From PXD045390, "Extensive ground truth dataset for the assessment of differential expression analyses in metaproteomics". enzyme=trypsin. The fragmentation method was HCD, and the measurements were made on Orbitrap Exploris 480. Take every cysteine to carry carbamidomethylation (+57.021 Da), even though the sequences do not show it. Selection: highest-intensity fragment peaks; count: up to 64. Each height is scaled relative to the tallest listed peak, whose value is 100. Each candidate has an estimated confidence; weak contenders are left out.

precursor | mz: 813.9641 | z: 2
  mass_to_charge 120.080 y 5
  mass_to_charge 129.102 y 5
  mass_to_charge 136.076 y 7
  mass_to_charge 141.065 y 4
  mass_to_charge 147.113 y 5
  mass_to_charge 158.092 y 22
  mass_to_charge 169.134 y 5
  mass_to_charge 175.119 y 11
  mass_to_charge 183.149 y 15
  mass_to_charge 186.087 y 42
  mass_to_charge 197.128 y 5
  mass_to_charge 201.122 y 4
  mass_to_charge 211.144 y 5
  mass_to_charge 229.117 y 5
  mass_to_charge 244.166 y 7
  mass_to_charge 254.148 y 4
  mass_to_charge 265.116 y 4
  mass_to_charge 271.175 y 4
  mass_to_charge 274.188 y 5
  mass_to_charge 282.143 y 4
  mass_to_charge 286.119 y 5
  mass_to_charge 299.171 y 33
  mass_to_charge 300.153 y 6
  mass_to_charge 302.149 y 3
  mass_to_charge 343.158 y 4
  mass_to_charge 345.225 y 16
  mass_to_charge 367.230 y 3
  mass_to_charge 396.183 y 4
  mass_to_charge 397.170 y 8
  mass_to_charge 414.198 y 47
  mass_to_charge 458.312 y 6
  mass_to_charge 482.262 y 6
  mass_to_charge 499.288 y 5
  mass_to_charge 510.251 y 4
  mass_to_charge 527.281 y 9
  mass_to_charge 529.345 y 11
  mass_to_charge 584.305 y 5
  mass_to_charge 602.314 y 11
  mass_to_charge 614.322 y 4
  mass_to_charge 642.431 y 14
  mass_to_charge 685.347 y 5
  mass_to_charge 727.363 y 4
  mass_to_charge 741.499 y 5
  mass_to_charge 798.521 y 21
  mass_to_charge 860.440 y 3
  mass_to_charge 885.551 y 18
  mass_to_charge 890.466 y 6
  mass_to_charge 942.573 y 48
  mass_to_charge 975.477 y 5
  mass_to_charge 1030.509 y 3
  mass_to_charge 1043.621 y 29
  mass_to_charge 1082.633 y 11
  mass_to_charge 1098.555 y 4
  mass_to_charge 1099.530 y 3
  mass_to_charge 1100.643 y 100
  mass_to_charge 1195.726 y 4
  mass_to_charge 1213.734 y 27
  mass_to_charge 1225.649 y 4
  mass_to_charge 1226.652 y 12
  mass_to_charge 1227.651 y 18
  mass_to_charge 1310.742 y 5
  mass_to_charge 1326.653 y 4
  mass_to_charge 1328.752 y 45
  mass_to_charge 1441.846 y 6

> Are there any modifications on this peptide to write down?
No, none to report.

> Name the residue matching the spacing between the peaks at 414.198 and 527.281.
It works out to 113.083, which fits leucine or isoleucine (L/I) (residue mass 113.084).

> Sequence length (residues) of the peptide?
Its length is 17 residues.

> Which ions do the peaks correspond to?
{"175.119": "y1", "274.188": "y2", "345.225": "y3", "458.312": "y4", "529.345": "y5", "642.431": "y6", "741.499": "y7", "798.521": "y8", "885.551": "y9", "942.573": "y10", "1043.621": "y11", "1100.643": "y12", "1213.734": "y13", "1328.752": "y14", "1441.846": "y15", "186.087": "b2", "299.171": "b3", "414.198": "b4", "527.281": "b5", "584.305": "b6", "685.347": "b7", "1082.633": "y12-H2O", "1195.726": "y13-H2O", "1310.742": "y14-H2O", "282.143": "b3-NH3", "397.170": "b4-NH3", "510.251": "b5-NH3", "158.092": "a2", "271.175": "a3", "499.288": "a5", "201.122": "int LD-CO", "229.117": "int LD"}

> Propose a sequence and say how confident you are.
NALDLGTGSGVLAIAVR [99%]

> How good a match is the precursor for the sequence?
The deviation from the calculated m/z of 813.9623 is +2.2 ppm.

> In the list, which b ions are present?
b2, b3, b4, b5, b6 and b7.

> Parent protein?
Ribosomal protein L11 methyltransferase (prmA, Q1ME53, Rhizobium johnstonii), residues 154 to 170; the same sequence is also encoded elsewhere (other genes: 1).

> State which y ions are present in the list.
y1, y2, y3, y4, y5, y6, y7, y8, y9, y10, y11, y12, y13, y14 and y15.